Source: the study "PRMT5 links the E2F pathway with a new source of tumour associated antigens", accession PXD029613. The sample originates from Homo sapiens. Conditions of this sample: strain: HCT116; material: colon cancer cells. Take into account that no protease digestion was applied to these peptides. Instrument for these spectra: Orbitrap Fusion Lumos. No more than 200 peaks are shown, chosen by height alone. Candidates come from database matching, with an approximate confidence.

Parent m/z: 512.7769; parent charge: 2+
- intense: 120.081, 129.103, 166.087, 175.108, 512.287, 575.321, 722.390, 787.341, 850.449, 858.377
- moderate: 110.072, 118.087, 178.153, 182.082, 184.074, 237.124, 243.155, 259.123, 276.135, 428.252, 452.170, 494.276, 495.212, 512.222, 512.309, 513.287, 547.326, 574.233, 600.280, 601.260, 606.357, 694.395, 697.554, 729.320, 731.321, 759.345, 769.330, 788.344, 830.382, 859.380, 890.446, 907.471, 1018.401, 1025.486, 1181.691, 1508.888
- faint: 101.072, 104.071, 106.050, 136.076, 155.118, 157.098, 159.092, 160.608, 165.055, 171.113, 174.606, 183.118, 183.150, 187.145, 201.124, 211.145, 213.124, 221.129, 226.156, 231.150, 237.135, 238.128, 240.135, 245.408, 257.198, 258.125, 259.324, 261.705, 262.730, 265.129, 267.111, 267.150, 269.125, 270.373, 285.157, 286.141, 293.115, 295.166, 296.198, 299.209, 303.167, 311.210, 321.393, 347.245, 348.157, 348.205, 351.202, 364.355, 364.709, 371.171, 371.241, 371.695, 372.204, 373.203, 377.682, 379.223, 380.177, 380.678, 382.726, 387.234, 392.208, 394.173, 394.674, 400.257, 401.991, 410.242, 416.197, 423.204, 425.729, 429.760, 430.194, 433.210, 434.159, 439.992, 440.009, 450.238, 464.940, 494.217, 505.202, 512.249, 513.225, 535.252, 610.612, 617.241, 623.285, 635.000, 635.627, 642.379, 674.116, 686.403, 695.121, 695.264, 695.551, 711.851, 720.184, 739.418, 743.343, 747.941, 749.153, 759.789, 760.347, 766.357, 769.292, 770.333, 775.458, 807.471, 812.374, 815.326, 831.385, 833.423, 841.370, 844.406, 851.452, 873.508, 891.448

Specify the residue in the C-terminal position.
That is valine (V).

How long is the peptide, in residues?
Residue count: 9.

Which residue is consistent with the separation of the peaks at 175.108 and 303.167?
The gap is 128.059, which matches glutamine (Q), residue mass 128.059.

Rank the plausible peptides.
KVAEFFQGV 99%

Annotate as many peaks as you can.
101.072: immonium Q
118.087: y1
120.081: immonium F
157.098: y2-18
175.108: y2
211.145: b2-17
285.157: y3-18
286.141: y3-17
299.209: b3
303.167: y3
348.157: AEF internal
400.257: a4
410.242: b4-18
423.204: FFQ internal
425.729: b7(2+)
428.252: b4
433.210: y4-17
450.238: y4
547.326: a5
575.321: b5
694.395: a6
722.390: b6
833.423: b7-17
850.449: b7
851.452: b7 isotope
890.446: b8-17
891.448: b8-17 isotope
907.471: b8

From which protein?
Drebrin (DBN1, Q16643), residues 104 to 112.

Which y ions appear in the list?
y1, y2, y3 and y4.